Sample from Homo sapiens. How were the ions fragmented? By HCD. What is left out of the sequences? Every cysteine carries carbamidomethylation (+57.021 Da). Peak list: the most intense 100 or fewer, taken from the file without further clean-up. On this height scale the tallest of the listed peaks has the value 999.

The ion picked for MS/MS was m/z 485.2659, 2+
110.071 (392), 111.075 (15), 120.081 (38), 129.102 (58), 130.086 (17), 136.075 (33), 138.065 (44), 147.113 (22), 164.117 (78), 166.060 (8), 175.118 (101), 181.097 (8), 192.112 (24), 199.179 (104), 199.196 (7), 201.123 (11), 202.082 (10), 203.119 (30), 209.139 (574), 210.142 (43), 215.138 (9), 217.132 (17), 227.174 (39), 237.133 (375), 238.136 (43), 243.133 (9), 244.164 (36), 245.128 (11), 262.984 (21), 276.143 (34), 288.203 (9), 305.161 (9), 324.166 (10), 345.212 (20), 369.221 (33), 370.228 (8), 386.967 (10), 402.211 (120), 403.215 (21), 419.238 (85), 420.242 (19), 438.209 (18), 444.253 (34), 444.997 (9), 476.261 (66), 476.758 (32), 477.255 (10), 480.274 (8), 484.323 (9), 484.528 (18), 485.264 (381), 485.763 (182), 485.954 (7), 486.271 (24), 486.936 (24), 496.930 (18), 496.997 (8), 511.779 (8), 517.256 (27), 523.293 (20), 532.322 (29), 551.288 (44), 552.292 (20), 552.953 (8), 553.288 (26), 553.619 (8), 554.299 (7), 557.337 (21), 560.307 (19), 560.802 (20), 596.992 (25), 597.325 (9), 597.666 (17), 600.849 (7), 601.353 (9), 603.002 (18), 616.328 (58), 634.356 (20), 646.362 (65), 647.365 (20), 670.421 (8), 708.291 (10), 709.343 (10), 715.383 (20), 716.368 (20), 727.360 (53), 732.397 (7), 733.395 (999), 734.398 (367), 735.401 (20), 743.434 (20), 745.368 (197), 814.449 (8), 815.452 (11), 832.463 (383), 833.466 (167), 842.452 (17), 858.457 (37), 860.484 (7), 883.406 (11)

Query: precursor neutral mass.
The value is 968.517 Da, the product of (m/z − 1.00728) and 2.

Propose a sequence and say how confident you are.
HVSNIPFR
Confidence: firm, 99%

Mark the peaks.
ion	m/z
H immonium	110.07
H immonium+i	111.08
F immonium	120.08
y1	175.12
internal SN	202.08
a2	209.14
a2+i	210.14
internal PF-CO	217.13
b2	237.13
b2+i	238.14
internal PF	245.13
y2-NH3	305.16
b3	324.17
y3-NH3	402.21
y3-NH3+i	403.22
y3	419.24
y3+i	420.24
b4	438.21
prec-H2O(2+)	476.26
prec-H2O(2+)+i	476.76
prec-H2O(2+)+2i	477.26
prec(2+)	485.26
prec(2+)+i	485.76
a5	523.29
y4	532.32
b5	551.29
b5+i	552.29
y5	646.36
y5+i	647.37
y6-H2O	715.38
y6-NH3	716.37
y6	733.40
y6+i	734.40
y6+2i	735.40
y7-H2O	814.45
y7	832.46
y7+i	833.47

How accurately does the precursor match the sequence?
theoretical_mz=485.2669; error=-2.0 ppm.